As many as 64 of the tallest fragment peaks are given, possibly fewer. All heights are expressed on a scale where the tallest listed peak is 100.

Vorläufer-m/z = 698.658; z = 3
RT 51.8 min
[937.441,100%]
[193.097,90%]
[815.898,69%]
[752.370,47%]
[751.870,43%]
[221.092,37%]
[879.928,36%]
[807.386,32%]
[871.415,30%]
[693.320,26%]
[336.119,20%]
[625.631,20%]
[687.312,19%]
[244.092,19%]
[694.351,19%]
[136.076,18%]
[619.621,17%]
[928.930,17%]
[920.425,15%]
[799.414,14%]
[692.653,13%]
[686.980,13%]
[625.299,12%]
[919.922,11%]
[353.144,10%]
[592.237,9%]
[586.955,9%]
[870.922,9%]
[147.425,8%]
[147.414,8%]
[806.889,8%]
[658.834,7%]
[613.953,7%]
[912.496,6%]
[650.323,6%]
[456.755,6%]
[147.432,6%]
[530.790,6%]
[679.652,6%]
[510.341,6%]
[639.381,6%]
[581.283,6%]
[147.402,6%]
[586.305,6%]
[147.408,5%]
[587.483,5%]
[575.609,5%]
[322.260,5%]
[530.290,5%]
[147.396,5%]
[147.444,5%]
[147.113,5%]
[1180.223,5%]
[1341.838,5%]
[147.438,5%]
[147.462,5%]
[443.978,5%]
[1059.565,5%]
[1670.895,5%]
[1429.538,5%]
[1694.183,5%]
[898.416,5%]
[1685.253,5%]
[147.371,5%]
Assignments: {"y1": 147.113, "y4": 510.341, "y5": 639.381, "y6": 799.414, "y7": 912.496, "y7++": 456.755, "y8": 1059.565, "y8++": 530.290, "y10++": 658.834, "y11++": 694.351, "y12++": 751.870, "y13++": 815.898, "y14++": 879.928, "y14+++": 586.955, "y15++": 937.441, "y15+++": 625.299, "y16+++": 679.652, "b2": 221.092, "b3": 336.119, "b5": 592.237, "y10-NH3++": 650.323, "y13-H2O++": 806.889, "y13-NH3++": 807.386, "y14-H2O++": 870.922, "y14-NH3++": 871.415, "y15-NH3++": 928.930, "a2": 193.097, "precursor-H2O+++": 692.653, "internal-DQ": 244.092, "imm(Y)": 136.076, "y8++ isotope": 530.790, "y15+++ isotope": 625.631, "y12++ isotope": 752.370}
Proposed peptide: GYDQQDAQEFLC[Carbamidomethyl]ELLHK (99%)
Modifications: carbamidomethylation on C12
Chemical formula: C91H136N24O31S
Calculated mass: 2092.9524 Da
Share of listed intensity explained: 75%
Measured neutral mass: 2092.952 Da

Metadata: Sample conditions: run type: standard. Fragmentation type: HCD. Source: synthetic peptides.